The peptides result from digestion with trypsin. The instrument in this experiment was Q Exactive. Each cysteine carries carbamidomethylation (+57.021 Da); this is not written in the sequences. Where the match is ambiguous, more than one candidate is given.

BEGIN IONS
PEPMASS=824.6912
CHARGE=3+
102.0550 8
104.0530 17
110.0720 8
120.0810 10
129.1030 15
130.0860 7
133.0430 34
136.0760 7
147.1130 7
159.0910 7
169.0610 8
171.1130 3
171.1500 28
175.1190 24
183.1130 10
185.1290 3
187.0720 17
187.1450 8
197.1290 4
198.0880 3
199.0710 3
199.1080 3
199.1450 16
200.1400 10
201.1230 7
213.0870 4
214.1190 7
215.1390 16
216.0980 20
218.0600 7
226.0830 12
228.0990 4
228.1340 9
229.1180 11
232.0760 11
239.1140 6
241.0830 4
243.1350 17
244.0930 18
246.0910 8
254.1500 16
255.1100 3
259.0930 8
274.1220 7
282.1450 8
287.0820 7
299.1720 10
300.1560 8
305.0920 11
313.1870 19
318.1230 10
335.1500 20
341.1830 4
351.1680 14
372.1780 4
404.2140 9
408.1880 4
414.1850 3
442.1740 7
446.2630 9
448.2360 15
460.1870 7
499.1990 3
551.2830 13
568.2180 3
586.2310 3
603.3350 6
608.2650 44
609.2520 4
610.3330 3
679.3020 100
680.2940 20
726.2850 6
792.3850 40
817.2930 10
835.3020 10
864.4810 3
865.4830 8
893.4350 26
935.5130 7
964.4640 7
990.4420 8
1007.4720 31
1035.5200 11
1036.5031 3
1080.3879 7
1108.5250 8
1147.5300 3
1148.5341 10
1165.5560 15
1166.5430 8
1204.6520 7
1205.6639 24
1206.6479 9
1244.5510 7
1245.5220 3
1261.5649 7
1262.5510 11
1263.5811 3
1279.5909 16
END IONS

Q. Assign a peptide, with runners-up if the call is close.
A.
#1 EGICGSCAMNINGTNTLACLCR, probability 99%

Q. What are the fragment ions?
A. 102.06 = a1, 104.05 = Imm-M, 133.04 = Imm-C(cam), 169.06 = b2-H2O, 171.11 = int. GI, 175.12 = y1, 185.13 = int. LA, 187.07 = b2, 187.15 = int. TL-CO, 197.13 = int. TL-H2O, 198.09 = int. TN-H2O, 200.14 = int. NI-CO, 215.14 = int. TL, 216.10 = int. TN, 218.06 = int. CG, 228.13 = int. NI, 232.08 = int. CA, 246.09 = int. MN, 274.12 = int. IC, 282.15 = b3-H2O, 287.08 = int. CGS-H2O, 300.16 = b3, 305.09 = int. CGS, 318.12 = y2-NH3, 335.15 = y2, 442.17 = b4-H2O, 448.24 = y3, 460.19 = b4, 499.20 = b5-H2O, 586.23 = b6-H2O, 608.27 = y4, 679.30 = y5, 792.39 = y6, 817.29 = b8-H2O, 835.30 = b8, 893.44 = y7, 990.44 = y8-NH3, 1007.47 = y8, 1080.39 = b10, 1108.53 = y9, 1147.53 = y10-H2O, 1165.56 = y10, 1279.59 = y11

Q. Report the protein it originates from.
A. Succinate dehydrogenase [ubiquinone] iron-sulfur subunit, mitochondrial (tca-10, V5IQY5), residues 106 to 127.

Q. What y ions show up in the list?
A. y1, y2, y3, y4, y5, y6, y7, y8, y9, y10 and y11.

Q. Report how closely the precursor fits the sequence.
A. From the calculated m/z, 824.6901, an error of +1.4 ppm follows.